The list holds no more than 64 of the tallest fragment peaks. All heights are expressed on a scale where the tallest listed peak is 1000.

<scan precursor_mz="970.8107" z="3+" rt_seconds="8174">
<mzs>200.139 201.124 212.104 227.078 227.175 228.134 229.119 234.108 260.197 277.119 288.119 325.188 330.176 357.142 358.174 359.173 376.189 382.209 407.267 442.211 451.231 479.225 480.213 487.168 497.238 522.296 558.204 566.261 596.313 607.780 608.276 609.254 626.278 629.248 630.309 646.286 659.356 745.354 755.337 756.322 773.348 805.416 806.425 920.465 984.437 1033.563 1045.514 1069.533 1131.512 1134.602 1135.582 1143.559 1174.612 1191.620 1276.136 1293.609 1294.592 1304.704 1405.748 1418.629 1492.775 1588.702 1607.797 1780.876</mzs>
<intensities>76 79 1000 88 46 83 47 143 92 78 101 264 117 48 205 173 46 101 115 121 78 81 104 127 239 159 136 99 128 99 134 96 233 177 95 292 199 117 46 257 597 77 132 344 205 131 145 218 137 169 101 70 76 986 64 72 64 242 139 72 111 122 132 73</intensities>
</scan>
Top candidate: PNLGDEFPNFTADSTIGTINFHDFIK
ID confidence: 0.99
Runners-up: none in contention
Modifications: none
Elemental formula: C133H192N32O42
Monoisotopic mass: 2909.3872 Da
Matched intensity: 78%
Bond coverage: 21 of 25
Organism: Nematostella vectensis
Order taken from the database: P1-N2, P8-N9, T11-A12, I25-K26
Annotation:
mz,ion
200.14,internal NL-CO
212.10,b2
228.13,internal NL
260.20,y2
277.12,internal EF
288.12,internal TAD
325.19,b3
330.18,y5 2+
359.17,internal FPN
376.19,internal DFI
382.21,b4
407.27,y3
479.23,b5-H2O
480.21,b5-NH3
497.24,b5
522.30,y4
596.31,y10 2+
608.28,b6-H2O
609.25,b6-NH3
626.28,b6
646.29,internal PNFTAD
659.36,y5
745.35,a7
755.34,b7-H2O
756.32,b7-NH3
773.35,b7
806.43,y6
920.47,y7
984.44,b9
1033.56,y8
1069.53,y19 2+
1131.51,b10
1134.60,y9
1191.62,y10
1293.61,y23 2+
1304.70,y11
1405.75,y12
1418.63,b13
1492.78,y13
1588.70,b15-H2O
1607.80,y14

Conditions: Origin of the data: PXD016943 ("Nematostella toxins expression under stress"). The sample originates from Nematostella vectensis. Conditions of this sample: material: whole polyps (3 females pooled); strain: North Carolina population; treatment: control (20 °C, normal conditions). The proteins had been digested by trypsin. Spectra were recorded on Q Exactive using HCD fragmentation.